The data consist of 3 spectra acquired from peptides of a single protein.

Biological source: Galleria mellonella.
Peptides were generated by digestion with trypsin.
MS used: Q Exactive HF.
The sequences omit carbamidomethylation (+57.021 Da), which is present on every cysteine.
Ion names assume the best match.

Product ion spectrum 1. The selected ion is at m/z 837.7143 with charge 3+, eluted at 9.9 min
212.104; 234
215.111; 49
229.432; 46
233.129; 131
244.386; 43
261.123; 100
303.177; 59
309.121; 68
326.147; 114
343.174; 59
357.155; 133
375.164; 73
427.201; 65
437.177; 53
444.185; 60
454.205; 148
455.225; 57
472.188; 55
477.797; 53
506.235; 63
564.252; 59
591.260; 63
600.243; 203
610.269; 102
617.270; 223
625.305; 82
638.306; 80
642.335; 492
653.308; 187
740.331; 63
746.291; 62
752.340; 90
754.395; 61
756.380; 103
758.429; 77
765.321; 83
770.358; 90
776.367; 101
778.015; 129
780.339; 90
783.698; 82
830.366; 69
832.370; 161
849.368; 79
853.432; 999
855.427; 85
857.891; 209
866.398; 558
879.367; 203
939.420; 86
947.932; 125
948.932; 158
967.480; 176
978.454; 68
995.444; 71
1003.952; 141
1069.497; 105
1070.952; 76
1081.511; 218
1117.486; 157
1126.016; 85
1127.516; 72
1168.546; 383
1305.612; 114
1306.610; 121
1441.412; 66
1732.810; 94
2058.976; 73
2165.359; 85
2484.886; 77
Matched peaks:
- y2 +QR, 303.177
- y5 +PNQ, 642.335
- y6 +N, 756.380
- y7 +P, 853.432
- y8 +N, 967.480
- y9 +N, 1081.511
- y10 +S, 1168.546
- y11 +H, 1305.612
- y11^2+, 653.308
- y15^2+, 866.398
- y16^2+ +Y, 947.932
- y19^2+ +NNQ, 1126.016
- b2 +YP, 261.123
- b3 +N, 375.164
- b5 +NQ, 617.270
- b6 +Y, 780.339
- y5-17, 625.305
- y13-17^2+, 752.340
- y15-17^2+, 857.891
- y16-17^2+, 939.420
- y19-17^2+, 1117.486
- b3-18, 357.155
- b4-17, 472.188
- b5-17, 600.243
- a2, 233.129
- int(PN), 212.104
- int(PNN), 326.147
- int(PNNQ), 454.205
- int(PNSQH), 564.252
- y11 M+1, 1306.610
Hits:
1. YPNNQYPNSQHSNNPNPNQQR (confidence 99%)

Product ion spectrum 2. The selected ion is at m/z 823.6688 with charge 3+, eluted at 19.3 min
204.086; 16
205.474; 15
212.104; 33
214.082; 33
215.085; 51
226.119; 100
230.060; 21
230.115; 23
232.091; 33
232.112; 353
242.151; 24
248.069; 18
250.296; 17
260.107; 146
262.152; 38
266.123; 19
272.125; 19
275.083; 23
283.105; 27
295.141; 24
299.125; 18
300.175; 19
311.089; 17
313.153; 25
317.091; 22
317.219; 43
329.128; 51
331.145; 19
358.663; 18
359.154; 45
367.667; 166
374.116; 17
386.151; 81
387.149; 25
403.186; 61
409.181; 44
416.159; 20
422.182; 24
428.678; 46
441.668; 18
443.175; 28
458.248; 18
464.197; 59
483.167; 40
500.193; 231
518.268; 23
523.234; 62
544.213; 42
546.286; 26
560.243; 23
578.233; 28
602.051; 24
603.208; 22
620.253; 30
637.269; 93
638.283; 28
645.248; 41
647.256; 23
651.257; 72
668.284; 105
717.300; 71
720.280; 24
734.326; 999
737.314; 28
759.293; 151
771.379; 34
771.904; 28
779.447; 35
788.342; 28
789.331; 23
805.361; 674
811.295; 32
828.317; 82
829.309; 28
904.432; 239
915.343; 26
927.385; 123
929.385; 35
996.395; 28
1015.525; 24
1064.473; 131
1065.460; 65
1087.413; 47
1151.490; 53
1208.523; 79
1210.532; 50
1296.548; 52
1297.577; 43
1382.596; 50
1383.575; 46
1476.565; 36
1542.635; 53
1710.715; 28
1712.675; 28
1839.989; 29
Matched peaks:
- y2 +SR, 262.152
- y3 +C, 422.182
- y4 +T, 523.234
- y5 +N, 637.269
- y6 +P, 734.326
- y6^2+, 367.667
- y7 +A, 805.361
- y7^2+, 403.186
- y8 +V, 904.432
- y9 +C, 1064.473
- y10 +S, 1151.490
- y11 +G, 1208.523
- y13 +SS, 1382.596
- y14 +C, 1542.635
- y16 +PA, 1710.715
- b2 +CV, 260.107
- b5 +PQC, 645.248
- b6 +N, 759.293
- b8 +PA, 927.385
- b9 +C, 1087.413
- y5-17, 620.253
- y6-17, 717.300
- y6-18^2+, 358.663
- y6-17^2+, 359.154
- y7-17, 788.342
- a2, 232.112
- int(NP), 212.104
- int(PQ), 226.119
- int(CS-18), 230.060
- int(CS), 248.069
- int(CN), 275.083
- int(PNT-18), 295.141
- int(PNT), 313.153
- int(PAC), 329.128
- int(CVA), 331.145
- int(PQC), 386.151
- int(PACS), 416.159
- int(CNPA), 443.175
- int(PQCN), 500.193
- int(PQCNPA), 668.284
Hits:
1. CVPQCNPACSSGSCVAPNTCSR (confidence 99%)

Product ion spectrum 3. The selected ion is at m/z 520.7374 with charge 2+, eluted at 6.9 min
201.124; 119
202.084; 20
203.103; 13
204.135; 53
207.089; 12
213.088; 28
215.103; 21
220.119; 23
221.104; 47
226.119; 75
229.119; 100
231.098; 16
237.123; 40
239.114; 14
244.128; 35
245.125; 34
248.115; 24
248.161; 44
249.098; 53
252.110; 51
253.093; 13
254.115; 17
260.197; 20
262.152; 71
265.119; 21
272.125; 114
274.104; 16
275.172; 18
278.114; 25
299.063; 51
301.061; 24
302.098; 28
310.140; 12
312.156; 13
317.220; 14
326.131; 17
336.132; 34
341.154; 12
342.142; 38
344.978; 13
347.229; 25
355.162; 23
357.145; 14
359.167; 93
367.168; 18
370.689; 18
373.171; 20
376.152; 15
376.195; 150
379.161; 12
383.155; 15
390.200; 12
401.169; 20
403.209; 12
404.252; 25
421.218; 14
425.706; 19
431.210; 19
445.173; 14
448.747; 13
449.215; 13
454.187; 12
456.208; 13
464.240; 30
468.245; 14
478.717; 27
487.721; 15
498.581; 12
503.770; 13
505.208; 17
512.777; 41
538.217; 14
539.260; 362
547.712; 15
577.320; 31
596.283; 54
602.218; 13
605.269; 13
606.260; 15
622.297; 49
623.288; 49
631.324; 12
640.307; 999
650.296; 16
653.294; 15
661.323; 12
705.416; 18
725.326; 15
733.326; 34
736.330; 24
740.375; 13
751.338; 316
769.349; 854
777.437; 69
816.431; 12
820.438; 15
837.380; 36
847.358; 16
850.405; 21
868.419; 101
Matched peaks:
- y2 +SR, 262.152
- y3 +N, 376.195
- y4 +Y, 539.260
- y5 +T, 640.307
- y6 +E, 769.349
- y7 +V, 868.419
- b3 +GDV, 272.125
- b4 +E, 401.169
- y2-17, 245.125
- y3-17, 359.167
- y5-18, 622.297
- y6-18, 751.338
- y7-18, 850.405
- y7-18^2+, 425.706
- b3-18, 254.115
- b4-18, 383.155
- a3, 244.128
- a4, 373.171
- int(VE-28), 201.124
- int(NS), 202.084
- int(ET-28), 203.103
- int(ET-18), 213.088
- int(DV), 215.103
- int(VE), 229.119
- int(ET), 231.098
- int(TY-28), 237.123
- int(TY), 265.119
- int(YN), 278.114
- int(TYN), 379.161
Hits:
1. GDVETYNSR (confidence 99%)

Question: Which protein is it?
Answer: EGF-like domain-containing protein (LOC113523011, A0A6J3C0D9).

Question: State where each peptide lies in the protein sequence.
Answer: CVPQCNPACSSGSCVAPNTCSR (244-265), GDVETYNSR (321-329), YPNNQYPNSQHSNNPNPNQQR (470-490).

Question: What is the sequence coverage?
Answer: The sequence coverage is 52 of 706 residues, equal to 7%.